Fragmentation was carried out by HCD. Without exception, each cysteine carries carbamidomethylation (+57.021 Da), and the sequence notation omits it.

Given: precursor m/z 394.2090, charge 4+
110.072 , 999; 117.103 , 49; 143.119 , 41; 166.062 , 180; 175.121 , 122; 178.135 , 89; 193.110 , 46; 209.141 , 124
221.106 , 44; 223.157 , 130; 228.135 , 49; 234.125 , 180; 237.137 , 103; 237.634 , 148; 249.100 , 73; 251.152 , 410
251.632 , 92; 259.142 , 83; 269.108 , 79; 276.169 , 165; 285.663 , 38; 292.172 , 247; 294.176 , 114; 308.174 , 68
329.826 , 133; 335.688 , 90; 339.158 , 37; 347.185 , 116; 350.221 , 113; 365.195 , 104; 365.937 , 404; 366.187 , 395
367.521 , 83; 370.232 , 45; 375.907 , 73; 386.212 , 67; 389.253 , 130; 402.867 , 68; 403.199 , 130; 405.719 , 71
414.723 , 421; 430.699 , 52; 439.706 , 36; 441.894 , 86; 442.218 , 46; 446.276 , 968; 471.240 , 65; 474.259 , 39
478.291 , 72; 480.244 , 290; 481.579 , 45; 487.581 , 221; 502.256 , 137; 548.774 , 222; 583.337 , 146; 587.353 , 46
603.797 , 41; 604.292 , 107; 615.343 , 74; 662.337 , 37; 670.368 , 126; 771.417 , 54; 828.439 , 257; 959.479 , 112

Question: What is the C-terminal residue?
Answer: Arginine, i.e. R.

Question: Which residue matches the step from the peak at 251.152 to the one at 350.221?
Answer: The gap comes to 99.069. The residue that fits is valine (V), residue mass 99.068.

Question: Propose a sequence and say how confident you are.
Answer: LHVQHMGTSHGITR
Reliability: very high

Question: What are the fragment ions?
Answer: 110.072 (imm. H); 175.121 (y1); 209.141 (internal HV-CO); 223.157 (a2); 228.135 (internal VQ); 237.137 (internal HV); 251.152 (b2); 259.142 (y2-NH3); 269.108 (internal HM); 276.169 (y2); 292.172 (y5²⁺); 308.174 (b5²⁺); 335.688 (y6²⁺); 350.221 (b3); 365.195 (internal HVQ); 365.937 (y13⁴⁺); 366.187 (y10³⁺); 386.212 (y7²⁺); 389.253 (y3); 405.719 (y8-H2O²⁺); 414.723 (y8²⁺); 441.894 (y12³⁺); 446.276 (y4); 471.240 (y9-H2O²⁺); 480.244 (y9²⁺); 487.581 (y13³⁺); 502.256 (internal HVQH); 548.774 (y10²⁺); 583.337 (y5); 603.797 (y11-H2O²⁺); 604.292 (y11-NH3²⁺); 615.343 (b5); 662.337 (y12²⁺); 670.368 (y6); 771.417 (y7); 828.439 (y8); 959.479 (y9)